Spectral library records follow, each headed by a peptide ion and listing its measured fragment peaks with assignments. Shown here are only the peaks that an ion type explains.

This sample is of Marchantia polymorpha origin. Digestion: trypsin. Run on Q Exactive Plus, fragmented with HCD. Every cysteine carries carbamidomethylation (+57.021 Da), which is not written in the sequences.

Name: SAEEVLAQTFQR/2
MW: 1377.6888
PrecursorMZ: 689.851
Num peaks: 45
102.0549 9 imm E
120.0806 7 imm F
131.0811 22 a(2)+
159.0759 38 b(2)+
173.0914 3 internal-AE-CO
175.1184 17 y(1)+
185.1274 3 internal-LA
185.1633 4 internal-VL-CO
201.0864 6 internal-AE
201.1226 5 internal-EV-CO
213.1580 3 internal-VL
229.1169 6 internal-EV
231.0963 3 internal-EE-CO
241.0810 7 internal-EE-H2O
259.0914 25 internal-EE
270.1092 4 b(3)-H2O+
286.1481 3 y(2)-NH3+
288.1176 26 b(3)+
303.1766 7 y(2)+
330.1275 6 internal-AEE
340.1484 7 internal-EEV-H2O
358.1595 12 internal-EEV
389.1662 5 a(4)+
399.1488 9 b(4)-H2O+
417.1598 41 b(4)+
429.1951 3 internal-AEEV
450.2453 12 y(3)+
488.2345 11 a(5)+
498.2162 9 b(5)-H2O+
516.2276 18 b(5)+
551.2925 21 y(4)+
611.2999 4 b(6)-H2O+
629.3180 4 b(6)+
661.3405 3 y(5)-H2O+
662.3203 3 y(5)-NH3+
679.3495 34 y(5)+
700.3441 3 b(7)+
733.3599 6 y(6)-NH3+
750.3865 89 y(6)+
845.4537 3 y(7)-H2O+
846.4406 5 y(7)-NH3+
863.4708 100 y(7)+
962.5382 33 y(8)+
1091.5811 23 y(9)+
1220.6302 6 y(10)+
Certainty: firm, 99%

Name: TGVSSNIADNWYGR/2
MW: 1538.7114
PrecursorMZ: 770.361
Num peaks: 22
136.0756 12 imm Y
159.0763 34 b(2)+
175.1186 30 y(1)+
232.1402 24 y(2)+
244.1289 6 internal-GVS
258.1435 21 b(3)+
289.1130 8 internal-SSN
327.1658 9 b(4)-H2O+
345.1766 10 b(4)+
395.2019 17 y(3)+
529.2269 9 b(6)-NH3+
581.2850 9 y(4)+
659.3285 8 b(7)+
695.3232 37 y(5)+
810.3500 34 y(6)+
881.3875 100 y(7)+
994.4707 31 y(8)+
1108.5149 30 y(9)+
1195.5508 30 y(10)+
1264.5656 8 y(11)-H2O+
1265.5536 6 y(11)-NH3+
1282.5775 55 y(11)+
Certainty: firm, 99%

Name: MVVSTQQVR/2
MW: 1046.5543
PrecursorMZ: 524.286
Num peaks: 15
104.0531 19 imm M
175.1184 13 y(1)+
187.1070 4 internal-VS
203.1207 100 a(2)+
231.1156 56 b(2)+
274.1873 3 y(2)+
307.1743 3 y(5)-H2O++
330.1838 3 b(3)+
402.2444 5 y(3)+
530.3072 7 y(4)+
631.3509 15 y(5)+
718.3825 64 y(6)+
799.4390 3 y(7)-H2O+
817.4506 89 y(7)+
916.5161 10 y(8)+
Certainty: firm, 99%